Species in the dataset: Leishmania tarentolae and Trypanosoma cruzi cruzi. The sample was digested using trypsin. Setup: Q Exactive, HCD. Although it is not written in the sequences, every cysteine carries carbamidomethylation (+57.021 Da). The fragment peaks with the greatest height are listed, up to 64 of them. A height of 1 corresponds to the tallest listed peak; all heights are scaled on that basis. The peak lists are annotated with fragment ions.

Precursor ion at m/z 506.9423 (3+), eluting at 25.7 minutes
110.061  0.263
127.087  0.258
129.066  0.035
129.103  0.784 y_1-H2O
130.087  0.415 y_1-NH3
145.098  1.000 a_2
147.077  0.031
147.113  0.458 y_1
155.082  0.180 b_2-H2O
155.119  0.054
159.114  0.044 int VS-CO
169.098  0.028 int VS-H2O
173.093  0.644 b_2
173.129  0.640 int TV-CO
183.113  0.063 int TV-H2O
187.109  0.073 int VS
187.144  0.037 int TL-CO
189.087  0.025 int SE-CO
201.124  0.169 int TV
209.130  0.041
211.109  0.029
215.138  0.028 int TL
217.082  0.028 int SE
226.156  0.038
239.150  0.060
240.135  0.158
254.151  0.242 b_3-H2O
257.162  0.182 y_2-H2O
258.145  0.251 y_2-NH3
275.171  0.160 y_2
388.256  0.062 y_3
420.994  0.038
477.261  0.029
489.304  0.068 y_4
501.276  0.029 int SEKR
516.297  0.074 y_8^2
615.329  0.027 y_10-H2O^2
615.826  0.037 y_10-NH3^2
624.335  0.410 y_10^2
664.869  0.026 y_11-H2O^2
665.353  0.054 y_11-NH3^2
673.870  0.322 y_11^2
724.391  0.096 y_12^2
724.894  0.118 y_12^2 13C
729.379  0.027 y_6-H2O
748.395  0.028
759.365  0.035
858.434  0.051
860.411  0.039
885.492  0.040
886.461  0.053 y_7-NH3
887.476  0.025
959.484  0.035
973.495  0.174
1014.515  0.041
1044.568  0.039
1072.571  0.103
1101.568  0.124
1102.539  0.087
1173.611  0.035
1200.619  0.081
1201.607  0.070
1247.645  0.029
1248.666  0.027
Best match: ATVSEKREETLQK (0.99)
PTMs: none | Precursor mass error: +0.1 ppm | Explained intensity: 77% | Cleavages seen: 8 of 12 | Protein: Uncharacterized protein (LtaPh_0100600, A0A640K7S3) | Position in protein: 173-185 | Species: Leishmania tarentolae | Order taken from the database: S4-E5, K6-E9